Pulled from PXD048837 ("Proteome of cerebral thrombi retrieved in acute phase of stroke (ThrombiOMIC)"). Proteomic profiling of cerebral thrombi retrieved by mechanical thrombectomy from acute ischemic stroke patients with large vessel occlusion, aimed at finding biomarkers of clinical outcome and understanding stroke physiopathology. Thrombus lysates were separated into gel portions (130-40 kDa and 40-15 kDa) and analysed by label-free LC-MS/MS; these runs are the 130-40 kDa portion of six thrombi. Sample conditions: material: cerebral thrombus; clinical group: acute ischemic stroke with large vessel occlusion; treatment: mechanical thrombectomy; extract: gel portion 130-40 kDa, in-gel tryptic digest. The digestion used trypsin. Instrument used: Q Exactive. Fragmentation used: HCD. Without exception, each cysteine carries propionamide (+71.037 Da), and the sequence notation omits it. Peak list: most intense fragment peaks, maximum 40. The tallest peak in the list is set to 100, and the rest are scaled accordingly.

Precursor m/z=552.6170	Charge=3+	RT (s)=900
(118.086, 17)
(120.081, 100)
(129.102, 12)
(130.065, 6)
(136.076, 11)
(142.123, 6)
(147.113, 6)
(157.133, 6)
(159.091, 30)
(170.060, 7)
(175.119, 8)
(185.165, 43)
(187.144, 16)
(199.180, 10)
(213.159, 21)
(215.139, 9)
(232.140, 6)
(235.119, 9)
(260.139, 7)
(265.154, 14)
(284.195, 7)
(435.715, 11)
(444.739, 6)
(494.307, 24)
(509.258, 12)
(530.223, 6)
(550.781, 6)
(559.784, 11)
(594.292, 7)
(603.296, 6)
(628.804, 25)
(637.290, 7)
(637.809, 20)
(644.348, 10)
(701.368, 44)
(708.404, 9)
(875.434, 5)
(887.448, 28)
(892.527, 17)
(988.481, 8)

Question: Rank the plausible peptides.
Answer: LVSNHSLHETSSVFV [confident]

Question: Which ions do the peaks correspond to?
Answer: 118.09 y_1, 265.15 y_2, 213.16 b_2, 444.74 b_8(2+), 509.26 b_9(2+), 559.78 b_10(2+), 603.30 b_11(2+), 550.78 b_10-H2O(2+), 594.29 b_11-H2O(2+), 637.81 b_12-H2O(2+), 185.17 a_2, 120.08 imm(F)

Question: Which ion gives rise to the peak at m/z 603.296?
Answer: The ion at m/z 603.296 is b_11(2+), corresponding to the first 11 residues (LVSNHSLHETS), charge 2+.

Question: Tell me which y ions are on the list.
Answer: y1 and y2.

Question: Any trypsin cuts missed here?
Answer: Count: 0.

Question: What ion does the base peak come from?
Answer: The ion at m/z 120.081 is imm(F), corresponding to the immonium ion of phenylalanine.